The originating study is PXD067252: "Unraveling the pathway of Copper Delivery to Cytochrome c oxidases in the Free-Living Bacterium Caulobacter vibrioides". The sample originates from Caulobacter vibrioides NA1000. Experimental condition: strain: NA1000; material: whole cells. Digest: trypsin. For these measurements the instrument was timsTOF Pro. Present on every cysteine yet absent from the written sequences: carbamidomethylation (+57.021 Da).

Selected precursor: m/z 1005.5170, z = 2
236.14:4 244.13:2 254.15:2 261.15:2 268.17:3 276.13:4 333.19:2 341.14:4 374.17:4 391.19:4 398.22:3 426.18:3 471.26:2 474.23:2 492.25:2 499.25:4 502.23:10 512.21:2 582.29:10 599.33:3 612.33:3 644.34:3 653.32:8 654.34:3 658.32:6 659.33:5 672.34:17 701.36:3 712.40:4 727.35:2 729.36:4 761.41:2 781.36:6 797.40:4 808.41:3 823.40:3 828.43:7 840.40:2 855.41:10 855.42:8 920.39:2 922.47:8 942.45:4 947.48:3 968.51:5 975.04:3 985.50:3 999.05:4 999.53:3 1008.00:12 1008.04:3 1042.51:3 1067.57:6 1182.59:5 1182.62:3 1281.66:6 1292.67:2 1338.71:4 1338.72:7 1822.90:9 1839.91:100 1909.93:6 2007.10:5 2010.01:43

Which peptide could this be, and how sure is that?
VAPEFQGVDVLTTASYANK
Confidence: confident

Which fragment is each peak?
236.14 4 ?
244.13 2 y2-NH3
254.15 2 ?
261.15 2 y2
268.17 3 b3
276.13 4 internal-FQ
333.19 2 ?
341.14 4 ?
374.17 4 internal-PEF
391.19 4 ?
398.22 3 ?
426.18 3 ?
471.26 2 ?
474.23 2 ?
492.25 2 ?
499.25 4 ?
502.23 10 internal-PEFQ
512.21 2 ?
582.29 10 y5
599.33 3 ?
612.33 3 ?
644.34 3 ?
653.32 8 y6
654.34 3 b6-H2O
658.32 6 internal-PEFQGV
659.33 5 ?
672.34 17 b6
701.36 3 a7
712.40 4 ?
727.35 2 ?
729.36 4 b7
761.41 2 ?
781.36 6 ?
797.40 4 ?
808.41 3 ?
823.40 3 ?
828.43 7 b8
840.40 2 ?
855.41 10 ?
855.42 8 y8
920.39 2 ?
922.47 8 ?
942.45 4 ?
947.48 3 y18-NH3^2+
968.51 5 y9
975.04 3 ?
985.50 3 ?
999.05 4 ?
999.53 3 ?
1008.00 12 ?
1008.04 3 ?
1042.51 3 b10
1067.57 6 y10
1182.59 5 y11
1182.62 3 ?
1281.66 6 y12
1292.67 2 ?
1338.71 4 y13
1338.72 7 ?
1822.90 9 y17-NH3
1839.91 100 y17
1909.93 6 ?
2007.10 5 ?
2010.01 43 parent

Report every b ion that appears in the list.
b3, b6, b7, b8 and b10.